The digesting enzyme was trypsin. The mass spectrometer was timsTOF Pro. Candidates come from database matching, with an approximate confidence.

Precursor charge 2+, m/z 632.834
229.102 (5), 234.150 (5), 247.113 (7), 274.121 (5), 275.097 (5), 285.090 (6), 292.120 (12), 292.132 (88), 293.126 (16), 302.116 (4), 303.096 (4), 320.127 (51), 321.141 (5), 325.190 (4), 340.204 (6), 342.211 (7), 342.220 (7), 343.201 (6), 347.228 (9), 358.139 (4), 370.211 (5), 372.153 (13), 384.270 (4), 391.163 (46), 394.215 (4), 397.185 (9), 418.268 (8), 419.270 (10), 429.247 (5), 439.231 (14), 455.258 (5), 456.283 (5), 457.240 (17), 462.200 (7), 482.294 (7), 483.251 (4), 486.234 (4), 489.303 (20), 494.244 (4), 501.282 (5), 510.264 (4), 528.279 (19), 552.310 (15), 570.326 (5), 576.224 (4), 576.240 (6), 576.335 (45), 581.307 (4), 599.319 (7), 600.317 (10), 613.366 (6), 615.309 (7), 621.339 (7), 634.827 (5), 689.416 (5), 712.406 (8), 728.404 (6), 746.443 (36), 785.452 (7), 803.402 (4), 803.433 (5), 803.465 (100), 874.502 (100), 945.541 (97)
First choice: [Carbamidomethyl]-DFAAGGISAAISK
Posterior probability: 65%
Runners-up: D[Carbamidomethyl]FAAGGISAAISK (10%)
The doubt is over which residue is modified.
Measured neutral mass: 1263.653 Da
Explained peaks for the first candidate: y10 874.502 | y9 803.465 | y11 945.541 | a2 292.132 | b2 320.127 | b3 391.163 | y6 576.335 | y8 746.443 | y5 489.303 | y3 347.228 | y4 418.268 | b4 462.200 | y9-H2O 785.452 | b6 576.240 | internal ISAA 343.201 | y7 689.416 | b2-H2O 302.116